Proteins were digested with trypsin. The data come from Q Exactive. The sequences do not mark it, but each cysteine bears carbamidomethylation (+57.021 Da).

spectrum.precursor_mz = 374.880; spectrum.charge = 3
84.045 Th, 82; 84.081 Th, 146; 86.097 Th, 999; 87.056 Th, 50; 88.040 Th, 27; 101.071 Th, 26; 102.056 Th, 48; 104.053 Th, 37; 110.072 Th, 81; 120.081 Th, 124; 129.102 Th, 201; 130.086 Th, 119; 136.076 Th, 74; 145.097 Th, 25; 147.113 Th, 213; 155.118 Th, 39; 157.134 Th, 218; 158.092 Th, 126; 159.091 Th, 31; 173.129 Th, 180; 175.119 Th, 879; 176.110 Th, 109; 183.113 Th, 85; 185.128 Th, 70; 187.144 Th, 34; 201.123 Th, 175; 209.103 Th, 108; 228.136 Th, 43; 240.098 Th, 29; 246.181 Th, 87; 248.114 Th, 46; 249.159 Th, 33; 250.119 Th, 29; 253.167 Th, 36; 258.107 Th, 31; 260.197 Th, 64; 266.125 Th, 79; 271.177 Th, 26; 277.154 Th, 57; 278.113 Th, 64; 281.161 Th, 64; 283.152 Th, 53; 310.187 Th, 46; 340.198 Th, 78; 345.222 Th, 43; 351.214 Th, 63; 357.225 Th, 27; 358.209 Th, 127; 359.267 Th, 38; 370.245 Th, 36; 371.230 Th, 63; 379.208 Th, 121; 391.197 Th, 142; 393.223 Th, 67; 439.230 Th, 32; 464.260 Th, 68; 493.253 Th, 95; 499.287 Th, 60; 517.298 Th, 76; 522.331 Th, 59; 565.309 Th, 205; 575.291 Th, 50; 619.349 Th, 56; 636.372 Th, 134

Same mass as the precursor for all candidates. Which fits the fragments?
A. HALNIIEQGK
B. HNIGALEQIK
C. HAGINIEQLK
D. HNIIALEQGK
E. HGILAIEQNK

Choose C, HAGINIEQLK. Ion types: b and y; matched: 2 for A, 5 for B, 7 for C, 1 for D and 1 for E.

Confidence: confident, 99%
Annotated peaks: 84.05 -> imm E-H2O, 84.08 -> imm K-NH3, 86.10 -> imm L/I, 87.06 -> imm N, 101.07 -> imm Q, 102.06 -> imm E, 110.07 -> imm H, 129.10 -> y1-H2O, 130.09 -> y1-NH3, 147.11 -> y1, 209.10 -> b2, 248.11 -> b3-H2O, 260.20 -> y2, 266.13 -> b3, 351.21 -> a4, 370.25 -> y3-H2O, 371.23 -> y3-NH3, 379.21 -> b4, 493.25 -> b5, 499.29 -> y4-H2O, 517.30 -> y4